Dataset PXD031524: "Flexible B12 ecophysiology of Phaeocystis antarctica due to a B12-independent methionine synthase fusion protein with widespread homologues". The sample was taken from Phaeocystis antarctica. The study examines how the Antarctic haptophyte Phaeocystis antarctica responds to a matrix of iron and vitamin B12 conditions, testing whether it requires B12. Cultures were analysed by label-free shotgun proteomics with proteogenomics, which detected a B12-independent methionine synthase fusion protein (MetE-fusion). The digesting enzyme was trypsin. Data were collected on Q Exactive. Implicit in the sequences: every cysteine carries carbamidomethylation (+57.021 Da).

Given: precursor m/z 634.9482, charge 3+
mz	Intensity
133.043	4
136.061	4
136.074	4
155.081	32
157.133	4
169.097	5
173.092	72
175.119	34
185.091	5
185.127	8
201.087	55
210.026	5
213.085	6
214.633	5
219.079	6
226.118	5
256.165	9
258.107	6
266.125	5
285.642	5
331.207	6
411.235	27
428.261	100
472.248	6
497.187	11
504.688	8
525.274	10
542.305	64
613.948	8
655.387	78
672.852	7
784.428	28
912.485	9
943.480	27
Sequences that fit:
1. AEACHQM(+15.99)M(+15.99)QELNPGVR (confidence 0.99)
Modifications: oxidation on M7 and oxidation on M8
Share of listed intensity explained: 80%
Bonds covered: 8 of 15
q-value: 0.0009
Protein match: E1 ubiquitin-activating enzyme (PANT1444_LOCUS20518, A0A7S0I4P3)
Position in protein: 90-105
Protein's organism: Phaeocystis antarctica
Residues the ladder does not order: A1-E2, A3-M8, G14-V15
Peak assignments: y1 175.12 | y3 331.21 | y4 428.26 | y4^2+ 214.63 | y5 542.31 | y6 655.39 | y7 784.43 | y8 912.49 | b2 201.09 | y4-NH3 411.24 | y5-NH3 525.27 | a2 173.09 | int(PG) 155.08 | int(QE) 258.11 | int(HQ) 266.13 | immonium C(cam) 133.04